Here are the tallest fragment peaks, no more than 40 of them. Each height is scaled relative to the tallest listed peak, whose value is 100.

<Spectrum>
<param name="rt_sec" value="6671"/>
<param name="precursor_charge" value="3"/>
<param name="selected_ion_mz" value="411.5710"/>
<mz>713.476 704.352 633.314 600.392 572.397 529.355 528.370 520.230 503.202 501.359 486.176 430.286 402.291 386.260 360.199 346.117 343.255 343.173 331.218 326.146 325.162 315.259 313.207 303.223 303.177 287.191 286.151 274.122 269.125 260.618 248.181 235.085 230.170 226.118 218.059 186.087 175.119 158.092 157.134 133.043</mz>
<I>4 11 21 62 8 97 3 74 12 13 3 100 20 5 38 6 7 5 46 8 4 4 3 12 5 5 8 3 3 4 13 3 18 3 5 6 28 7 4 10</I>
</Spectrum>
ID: [+229.1629]-TVVALC[+57.0215]GQR (99%)
Precursor error: +0.2 ppm
Intensity explained: 90%
Cleavages seen: 8 of 8
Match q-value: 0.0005
Precursor neutral mass: 1231.691 Da
Order not shown by the fragments: none
Fragment matches: 175.119: y1, 303.177: y2, 360.199: y3, 520.230: y4, 260.618: y4^2, 633.314: y5, 704.352: y6, 331.218: b1, 430.286: b2, 529.355: b3, 600.392: b4, 713.476: b5, 158.092: y1-NH3, 286.151: y2-NH3, 343.173: y3-NH3, 503.202: y4-NH3, 303.223: a1, 402.291: a2, 501.359: a3, 572.397: a4, 186.087: int(GQ), 218.059: int(C[+57.0215]G), 274.122: int(LC[+57.0215]), 346.117: int(C[+57.0215]GQ), 133.043: immonium C(cam), 230.170: tag ion

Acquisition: The biological material was derived from Homo sapiens. The sample: material: lung tissue; clinical group: never-smoker lung adenocarcinoma without EGFR or ALK alteration; extract: tryptic peptides, high-pH reversed-phase fraction, global proteome; fraction: 7. The sample was digested using trypsin. For these measurements the instrument was Q Exactive and fragmentation was done by HCD.